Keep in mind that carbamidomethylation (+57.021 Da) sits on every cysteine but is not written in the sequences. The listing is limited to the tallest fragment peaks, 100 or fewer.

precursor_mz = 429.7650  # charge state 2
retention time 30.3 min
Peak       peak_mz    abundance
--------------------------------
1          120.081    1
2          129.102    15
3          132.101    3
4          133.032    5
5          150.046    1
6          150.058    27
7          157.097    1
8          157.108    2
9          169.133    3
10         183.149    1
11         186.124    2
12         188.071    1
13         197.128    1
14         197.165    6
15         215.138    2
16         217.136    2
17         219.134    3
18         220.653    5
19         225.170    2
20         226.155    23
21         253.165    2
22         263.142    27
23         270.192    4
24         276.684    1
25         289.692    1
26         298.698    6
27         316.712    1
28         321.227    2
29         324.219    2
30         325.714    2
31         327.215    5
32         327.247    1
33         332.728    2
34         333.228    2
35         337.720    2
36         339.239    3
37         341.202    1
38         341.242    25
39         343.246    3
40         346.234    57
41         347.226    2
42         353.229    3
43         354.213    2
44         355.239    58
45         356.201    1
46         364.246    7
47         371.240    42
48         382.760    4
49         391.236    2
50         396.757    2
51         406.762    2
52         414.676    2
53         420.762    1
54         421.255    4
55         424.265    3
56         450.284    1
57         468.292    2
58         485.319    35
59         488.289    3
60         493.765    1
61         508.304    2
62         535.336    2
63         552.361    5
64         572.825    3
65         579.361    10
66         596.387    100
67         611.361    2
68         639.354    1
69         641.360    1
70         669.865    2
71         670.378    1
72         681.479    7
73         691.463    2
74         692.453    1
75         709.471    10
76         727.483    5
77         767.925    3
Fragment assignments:
150.058 → y1
197.128 → int. LT-H2O
215.138 → int. LT
226.155 → int. PK
253.165 → b2-NH3
263.142 → y2
270.192 → b2
289.692 → b5-H2O^2
298.698 → b5^2
339.239 → int. PKL
343.246 → a3
346.234 → b6-H2O^2
353.229 → b3-H2O
354.213 → b3-NH3
355.239 → b6^2
371.240 → b3
391.236 → y3
420.762 → precursor-H2O^2
421.255 → precursor-NH3^2
450.284 → b4-H2O
468.292 → b4
488.289 → y4
579.361 → b5-NH3
596.387 → b5
681.479 → a6
691.463 → b6-H2O
709.471 → b6
Assignment: RLTPKLM
Assignment confidence: 0.99
Modified residues: none
Chemical formula: C38H71N11O9S
Theoretical neutral mass: 857.5157 Da
Mass error: -0.3 ppm
Explained intensity: 69%
Bond coverage: 5 of 6
Source protein: Eukaryotic translation initiation factor 3 subunit H (EIF3H, O15372)
Position in protein: 168-174
Organism: Homo sapiens

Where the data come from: The sample is from Homo sapiens. Proteolysis was carried out with chymotrypsin. Spectra from Q Exactive, fragmentation method HCD.